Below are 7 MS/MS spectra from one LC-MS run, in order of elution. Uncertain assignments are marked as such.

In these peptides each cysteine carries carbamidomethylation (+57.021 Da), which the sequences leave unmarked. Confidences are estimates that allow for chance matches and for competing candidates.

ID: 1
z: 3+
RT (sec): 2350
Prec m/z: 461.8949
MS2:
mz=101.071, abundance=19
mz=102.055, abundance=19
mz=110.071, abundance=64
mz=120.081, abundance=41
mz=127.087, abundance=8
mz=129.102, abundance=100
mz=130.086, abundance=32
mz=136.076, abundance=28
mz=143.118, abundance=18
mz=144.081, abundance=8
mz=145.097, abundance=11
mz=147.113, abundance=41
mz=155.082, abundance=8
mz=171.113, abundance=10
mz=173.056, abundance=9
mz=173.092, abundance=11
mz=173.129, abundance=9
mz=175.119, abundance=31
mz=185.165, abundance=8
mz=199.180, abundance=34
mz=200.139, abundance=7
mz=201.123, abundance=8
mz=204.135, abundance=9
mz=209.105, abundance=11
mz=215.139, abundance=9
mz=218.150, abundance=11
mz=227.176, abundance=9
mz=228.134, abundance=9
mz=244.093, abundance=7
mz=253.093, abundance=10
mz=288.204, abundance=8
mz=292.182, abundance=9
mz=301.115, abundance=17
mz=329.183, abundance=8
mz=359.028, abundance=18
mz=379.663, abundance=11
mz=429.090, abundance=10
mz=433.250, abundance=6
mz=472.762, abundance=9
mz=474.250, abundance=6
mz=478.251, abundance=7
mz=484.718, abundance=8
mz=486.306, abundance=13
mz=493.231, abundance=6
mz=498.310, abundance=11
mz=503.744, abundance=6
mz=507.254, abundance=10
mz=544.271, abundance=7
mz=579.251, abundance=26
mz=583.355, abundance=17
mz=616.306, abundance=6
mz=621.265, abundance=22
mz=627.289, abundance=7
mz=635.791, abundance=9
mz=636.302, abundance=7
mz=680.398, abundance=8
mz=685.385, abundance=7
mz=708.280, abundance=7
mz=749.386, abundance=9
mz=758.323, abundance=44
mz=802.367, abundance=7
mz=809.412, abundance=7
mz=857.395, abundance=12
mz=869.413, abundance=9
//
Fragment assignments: 147.11 y1 | 218.15 y2 | 621.27 y5 | 758.32 y6 | 379.66 y6^2+ | 857.40 y7 | 493.23 y8^2+ | 579.25 y10^2+ | 635.79 y11^2+ | 227.18 b2 | 129.10 y1-H2O | 130.09 y1-NH3 | 200.14 y2-H2O | 201.12 y2-NH3 | 329.18 y3-NH3 | 484.72 y8-NH3^2+ | 627.29 y11-NH3^2+ | 199.18 a2 | 301.12 internal GDQ | 101.07 imm Q | 110.07 imm H
Leading candidate: ILGDQVHCDQAK (0.99)
Chemical formula: C57H94N18O20S
Theoretical neutral mass: 1382.6612 Da
Precursor mass error: +1.2 ppm
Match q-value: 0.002

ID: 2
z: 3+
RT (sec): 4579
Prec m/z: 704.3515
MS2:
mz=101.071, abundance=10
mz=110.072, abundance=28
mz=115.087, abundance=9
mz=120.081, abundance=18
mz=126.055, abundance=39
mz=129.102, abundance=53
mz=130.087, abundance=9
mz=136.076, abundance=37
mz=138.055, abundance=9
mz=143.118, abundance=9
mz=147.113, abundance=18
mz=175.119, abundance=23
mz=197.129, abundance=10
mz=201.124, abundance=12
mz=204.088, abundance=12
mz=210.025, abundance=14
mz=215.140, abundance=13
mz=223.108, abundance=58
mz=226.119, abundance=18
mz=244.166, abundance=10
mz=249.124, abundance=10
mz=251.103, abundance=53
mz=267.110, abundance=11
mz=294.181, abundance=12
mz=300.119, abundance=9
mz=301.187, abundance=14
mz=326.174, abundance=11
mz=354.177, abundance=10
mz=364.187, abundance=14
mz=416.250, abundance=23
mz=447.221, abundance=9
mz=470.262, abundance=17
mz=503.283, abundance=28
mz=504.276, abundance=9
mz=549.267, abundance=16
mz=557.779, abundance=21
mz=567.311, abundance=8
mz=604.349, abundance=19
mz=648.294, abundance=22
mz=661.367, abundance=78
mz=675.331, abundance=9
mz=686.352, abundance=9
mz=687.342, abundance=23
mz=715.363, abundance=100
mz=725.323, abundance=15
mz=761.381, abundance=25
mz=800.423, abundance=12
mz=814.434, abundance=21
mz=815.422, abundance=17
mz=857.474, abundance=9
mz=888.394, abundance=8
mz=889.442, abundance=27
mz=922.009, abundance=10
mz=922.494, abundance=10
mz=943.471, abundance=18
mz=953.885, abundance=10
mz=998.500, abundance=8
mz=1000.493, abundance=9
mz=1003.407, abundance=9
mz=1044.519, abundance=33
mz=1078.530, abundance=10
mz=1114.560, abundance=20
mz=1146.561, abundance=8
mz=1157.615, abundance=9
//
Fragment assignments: -
Leading candidate: not identified

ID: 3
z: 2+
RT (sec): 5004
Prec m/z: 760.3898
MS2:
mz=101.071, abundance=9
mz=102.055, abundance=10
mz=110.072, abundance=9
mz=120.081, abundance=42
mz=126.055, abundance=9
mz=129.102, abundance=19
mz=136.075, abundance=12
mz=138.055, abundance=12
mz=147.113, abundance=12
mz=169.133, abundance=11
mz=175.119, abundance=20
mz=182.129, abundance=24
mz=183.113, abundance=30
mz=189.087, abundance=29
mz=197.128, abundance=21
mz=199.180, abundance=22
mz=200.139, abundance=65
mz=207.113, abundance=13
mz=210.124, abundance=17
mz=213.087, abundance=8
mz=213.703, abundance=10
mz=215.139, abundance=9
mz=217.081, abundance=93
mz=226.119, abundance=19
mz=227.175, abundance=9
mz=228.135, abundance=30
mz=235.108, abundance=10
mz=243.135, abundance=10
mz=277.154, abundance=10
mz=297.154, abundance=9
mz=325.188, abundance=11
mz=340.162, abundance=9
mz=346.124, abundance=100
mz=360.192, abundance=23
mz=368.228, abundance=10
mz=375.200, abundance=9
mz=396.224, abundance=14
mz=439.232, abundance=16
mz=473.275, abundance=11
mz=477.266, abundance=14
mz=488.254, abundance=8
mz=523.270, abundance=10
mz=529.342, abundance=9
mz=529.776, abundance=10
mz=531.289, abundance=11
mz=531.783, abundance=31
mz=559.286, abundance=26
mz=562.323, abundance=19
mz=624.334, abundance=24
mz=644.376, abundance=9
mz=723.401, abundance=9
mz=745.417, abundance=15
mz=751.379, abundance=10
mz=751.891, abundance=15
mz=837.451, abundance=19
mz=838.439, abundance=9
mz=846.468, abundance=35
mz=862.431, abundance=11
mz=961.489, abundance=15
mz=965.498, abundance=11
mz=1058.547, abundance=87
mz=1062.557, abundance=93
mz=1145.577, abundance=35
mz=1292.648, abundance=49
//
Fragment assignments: -
Leading candidate: no peptide assigned

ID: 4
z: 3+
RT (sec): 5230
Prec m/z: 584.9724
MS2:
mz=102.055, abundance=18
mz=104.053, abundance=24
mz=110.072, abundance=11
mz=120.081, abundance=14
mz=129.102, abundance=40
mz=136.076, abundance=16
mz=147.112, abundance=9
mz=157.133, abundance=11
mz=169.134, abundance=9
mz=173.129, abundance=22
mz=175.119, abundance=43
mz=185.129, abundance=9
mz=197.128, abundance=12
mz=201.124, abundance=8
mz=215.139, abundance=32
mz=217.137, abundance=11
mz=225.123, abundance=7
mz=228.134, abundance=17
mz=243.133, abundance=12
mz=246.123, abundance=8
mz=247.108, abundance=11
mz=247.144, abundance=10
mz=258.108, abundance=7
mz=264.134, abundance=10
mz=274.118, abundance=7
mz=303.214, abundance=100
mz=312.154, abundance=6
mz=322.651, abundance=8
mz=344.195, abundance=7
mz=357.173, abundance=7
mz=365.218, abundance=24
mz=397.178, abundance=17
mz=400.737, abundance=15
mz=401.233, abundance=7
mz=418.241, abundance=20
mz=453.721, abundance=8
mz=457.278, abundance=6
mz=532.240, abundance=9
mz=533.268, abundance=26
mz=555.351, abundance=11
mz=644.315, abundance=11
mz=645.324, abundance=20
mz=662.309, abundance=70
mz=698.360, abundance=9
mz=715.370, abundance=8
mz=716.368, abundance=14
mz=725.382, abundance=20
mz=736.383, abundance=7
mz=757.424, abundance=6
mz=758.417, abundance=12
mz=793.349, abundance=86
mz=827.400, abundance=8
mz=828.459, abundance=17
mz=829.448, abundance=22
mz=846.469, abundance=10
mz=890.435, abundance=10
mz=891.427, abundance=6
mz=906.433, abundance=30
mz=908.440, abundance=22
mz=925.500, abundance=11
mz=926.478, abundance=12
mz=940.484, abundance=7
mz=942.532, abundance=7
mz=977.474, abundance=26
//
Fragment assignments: 175.12 y1 | 303.21 y2 | 418.24 y3 | 533.27 y4 | 662.31 y5 | 793.35 y6 | 397.18 y6^2+ | 906.43 y7 | 453.72 y7^2+ | 977.47 y8 | 846.47 b7 | 322.65 y5-H2O^2+ | 274.12 b2-H2O | 532.24 b4-NH3 | 645.32 b5-NH3 | 757.42 b6-H2O | 828.46 b7-H2O | 829.45 b7-NH3 | 942.53 b8-NH3 | 264.13 a2 | 157.13 internal LA-CO | 185.13 internal LA | 215.14 internal EL-CO | 225.12 internal EL-H2O | 243.13 internal EL | 102.06 imm E | 104.05 imm M | 136.08 imm Y
Leading candidate: QYKELLALMEDDKR picked at isotope +1 (0.99)
Chemical formula: C76H126N20O25S
Theoretical neutral mass: 1750.8924 Da
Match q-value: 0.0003

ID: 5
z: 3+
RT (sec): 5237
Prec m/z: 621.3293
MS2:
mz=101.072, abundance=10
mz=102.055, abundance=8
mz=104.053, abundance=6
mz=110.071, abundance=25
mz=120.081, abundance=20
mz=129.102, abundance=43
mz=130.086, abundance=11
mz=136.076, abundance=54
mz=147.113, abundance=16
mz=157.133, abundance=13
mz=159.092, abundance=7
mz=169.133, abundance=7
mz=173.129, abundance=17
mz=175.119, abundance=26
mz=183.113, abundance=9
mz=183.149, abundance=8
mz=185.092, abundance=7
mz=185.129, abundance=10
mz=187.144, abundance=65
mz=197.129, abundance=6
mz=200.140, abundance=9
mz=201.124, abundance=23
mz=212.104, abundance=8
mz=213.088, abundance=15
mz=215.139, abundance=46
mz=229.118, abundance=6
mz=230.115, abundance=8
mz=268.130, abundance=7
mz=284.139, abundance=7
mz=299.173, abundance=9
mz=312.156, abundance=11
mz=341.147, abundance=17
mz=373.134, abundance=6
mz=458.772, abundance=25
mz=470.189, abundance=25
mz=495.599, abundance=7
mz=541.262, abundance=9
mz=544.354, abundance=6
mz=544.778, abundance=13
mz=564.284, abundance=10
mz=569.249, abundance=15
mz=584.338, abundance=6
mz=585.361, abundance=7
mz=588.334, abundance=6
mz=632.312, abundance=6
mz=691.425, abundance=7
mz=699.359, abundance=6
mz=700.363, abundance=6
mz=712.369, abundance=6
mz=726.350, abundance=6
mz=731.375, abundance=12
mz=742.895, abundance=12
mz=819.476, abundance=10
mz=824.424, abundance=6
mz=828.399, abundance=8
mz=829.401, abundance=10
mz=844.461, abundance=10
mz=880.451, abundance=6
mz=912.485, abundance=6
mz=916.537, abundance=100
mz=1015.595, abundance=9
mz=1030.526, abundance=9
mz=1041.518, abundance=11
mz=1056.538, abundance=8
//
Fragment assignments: -
Leading candidate: none found

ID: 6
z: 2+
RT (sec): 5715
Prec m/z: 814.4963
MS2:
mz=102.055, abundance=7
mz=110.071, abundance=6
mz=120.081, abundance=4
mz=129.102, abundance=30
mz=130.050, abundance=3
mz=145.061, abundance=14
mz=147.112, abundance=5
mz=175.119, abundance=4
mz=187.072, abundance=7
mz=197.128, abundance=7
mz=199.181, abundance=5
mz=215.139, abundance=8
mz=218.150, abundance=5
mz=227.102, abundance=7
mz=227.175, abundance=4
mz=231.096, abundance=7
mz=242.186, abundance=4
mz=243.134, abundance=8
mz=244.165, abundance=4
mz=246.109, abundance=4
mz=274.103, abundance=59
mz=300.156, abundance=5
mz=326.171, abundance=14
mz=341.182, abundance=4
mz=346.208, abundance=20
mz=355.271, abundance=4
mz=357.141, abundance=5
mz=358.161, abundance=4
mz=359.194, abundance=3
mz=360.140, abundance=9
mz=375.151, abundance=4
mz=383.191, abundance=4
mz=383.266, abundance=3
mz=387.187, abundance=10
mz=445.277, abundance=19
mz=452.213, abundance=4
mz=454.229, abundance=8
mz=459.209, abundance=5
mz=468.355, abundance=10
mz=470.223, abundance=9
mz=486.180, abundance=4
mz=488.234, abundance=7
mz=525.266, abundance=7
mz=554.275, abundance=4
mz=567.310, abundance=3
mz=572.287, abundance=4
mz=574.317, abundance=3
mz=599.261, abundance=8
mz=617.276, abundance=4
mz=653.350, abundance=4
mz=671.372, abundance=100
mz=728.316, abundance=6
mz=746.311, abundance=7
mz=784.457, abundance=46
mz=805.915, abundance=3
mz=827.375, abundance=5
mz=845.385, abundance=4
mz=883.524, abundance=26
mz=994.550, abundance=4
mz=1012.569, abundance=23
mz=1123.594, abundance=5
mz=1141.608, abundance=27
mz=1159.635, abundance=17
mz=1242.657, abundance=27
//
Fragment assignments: -
Leading candidate: no peptide assigned

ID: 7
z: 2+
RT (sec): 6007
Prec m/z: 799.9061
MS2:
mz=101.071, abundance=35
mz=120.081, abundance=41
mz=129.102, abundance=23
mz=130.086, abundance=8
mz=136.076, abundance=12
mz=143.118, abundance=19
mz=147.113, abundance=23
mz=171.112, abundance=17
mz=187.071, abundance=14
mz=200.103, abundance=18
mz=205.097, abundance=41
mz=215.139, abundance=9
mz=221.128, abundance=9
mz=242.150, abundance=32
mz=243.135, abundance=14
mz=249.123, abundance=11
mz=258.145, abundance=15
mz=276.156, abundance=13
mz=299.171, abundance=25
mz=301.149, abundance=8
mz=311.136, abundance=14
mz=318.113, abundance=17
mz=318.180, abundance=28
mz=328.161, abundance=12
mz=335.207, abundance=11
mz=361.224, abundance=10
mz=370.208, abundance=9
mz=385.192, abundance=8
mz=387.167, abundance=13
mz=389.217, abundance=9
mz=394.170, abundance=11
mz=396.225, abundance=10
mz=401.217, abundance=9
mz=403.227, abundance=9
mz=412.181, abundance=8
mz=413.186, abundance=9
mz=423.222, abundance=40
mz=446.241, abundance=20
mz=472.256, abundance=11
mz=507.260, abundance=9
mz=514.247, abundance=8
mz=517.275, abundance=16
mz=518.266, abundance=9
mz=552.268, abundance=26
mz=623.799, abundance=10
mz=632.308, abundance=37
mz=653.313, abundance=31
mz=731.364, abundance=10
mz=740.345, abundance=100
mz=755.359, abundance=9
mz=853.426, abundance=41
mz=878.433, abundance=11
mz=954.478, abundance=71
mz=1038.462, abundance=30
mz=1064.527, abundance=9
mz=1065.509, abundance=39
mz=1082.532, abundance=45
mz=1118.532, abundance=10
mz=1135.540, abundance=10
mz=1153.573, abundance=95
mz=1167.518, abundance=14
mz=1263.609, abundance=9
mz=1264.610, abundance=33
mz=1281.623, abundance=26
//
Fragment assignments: -
Leading candidate: unknown

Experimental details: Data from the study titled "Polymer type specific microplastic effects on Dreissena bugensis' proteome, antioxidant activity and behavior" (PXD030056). This one is from Dreissena rostriformis bugensis. Sample details: material: digestive gland. Protease used: trypsin. MS/MS acquired on Q Exactive HF-X.